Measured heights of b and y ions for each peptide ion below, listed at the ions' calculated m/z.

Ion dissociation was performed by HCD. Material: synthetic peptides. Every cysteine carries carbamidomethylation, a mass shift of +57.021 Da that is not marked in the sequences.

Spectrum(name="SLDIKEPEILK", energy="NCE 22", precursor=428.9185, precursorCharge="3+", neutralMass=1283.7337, x=[147.113,201.123,260.197,300.192,316.150,373.281,428.761,485.303,542.816,599.376,728.419,856.514], height=[2,20,1,3,4,2,17,18,100,12,4,3], annotation=["y1","b2","y2","y5^2","b3","y3","y7^2","y8^2","y9^2","y5","y6","y7"])

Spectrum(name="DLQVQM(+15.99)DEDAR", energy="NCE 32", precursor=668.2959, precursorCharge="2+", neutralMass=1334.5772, x=[175.119,229.118,246.156,357.177,361.183,440.677,456.245,490.226,605.253,752.288,880.346,979.415,1107.474], height=[17,73,91,97,16,10,12,27,48,55,100,99,23], annotation=["y1","b2","y2","b3","y3","y7^2","b4","y4","y5","y6","y7","y8","y9"])

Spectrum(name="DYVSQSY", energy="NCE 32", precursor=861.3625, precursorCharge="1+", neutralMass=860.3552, x=[182.081,269.113,279.098,378.166,397.172,465.198,484.204,680.289], height=[27,22,100,29,9,21,5,4], annotation=["y1","y2","b2","b3","y3","b4","y4","b6"])

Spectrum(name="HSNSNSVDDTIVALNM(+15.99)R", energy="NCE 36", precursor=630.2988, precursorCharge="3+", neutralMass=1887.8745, x=[175.119,225.098,270.612,314.128,322.154,339.141,360.197,363.662,421.175,426.173,436.197,529.213,540.216,549.281,620.318,627.248,719.387,726.317,832.471,841.344,956.370,1048.546,1057.418,1163.573,1170.502], height=[23,19,2,11,6,11,4,6,2,13,38,19,30,62,98,64,100,36,13,28,34,2,36,2,9], annotation=["y1","b2","b5^2","b6^2","y2","b3","y6^2","b7^2","b8^2","b4","y3","b10^2","b5","y4","y5","b6","y6","b7","y7","b8","b9","y9","b10","y10","b11"])

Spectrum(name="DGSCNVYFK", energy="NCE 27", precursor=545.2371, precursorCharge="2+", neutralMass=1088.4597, x=[147.113,173.056,260.088,294.181,415.697,420.118,457.245,459.213,487.724,534.161,556.313,633.230,670.356,796.293,830.387,917.419,943.361,974.440], height=[71,44,22,88,24,3,100,47,10,5,30,17,74,9,92,42,4,4], annotation=["y1","b2","b3","y2","y6^2","b4","y3","y7^2","y8^2","b5","y4","b6","y5","b7","y6","y7","b8","y8"])

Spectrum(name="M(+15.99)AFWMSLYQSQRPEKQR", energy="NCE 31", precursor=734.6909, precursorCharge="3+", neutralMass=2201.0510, x=[175.119,219.080,329.188,366.148,407.238,431.272,514.783,552.228,578.813,657.368,660.344,716.886,760.402,825.923,918.962,992.497,1028.015,1156.618], height=[26,34,4,26,4,13,9,6,15,19,30,26,100,66,81,42,11,2], annotation=["y1","b2","y5^2","b3","y6^2","y3","y8^2","b4","y9^2","y5","y10^2","y11^2","y12^2","y13^2","y14^2","y15^2","y16^2","y9"])

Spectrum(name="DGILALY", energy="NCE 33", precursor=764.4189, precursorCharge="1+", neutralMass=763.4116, x=[173.056,182.081,286.140,295.165,366.202,399.224,470.261,479.286,583.345], height=[2,7,100,15,2,43,60,2,4], annotation=["b2","y1","b3","y2","y3","b4","b5","y4","b6"])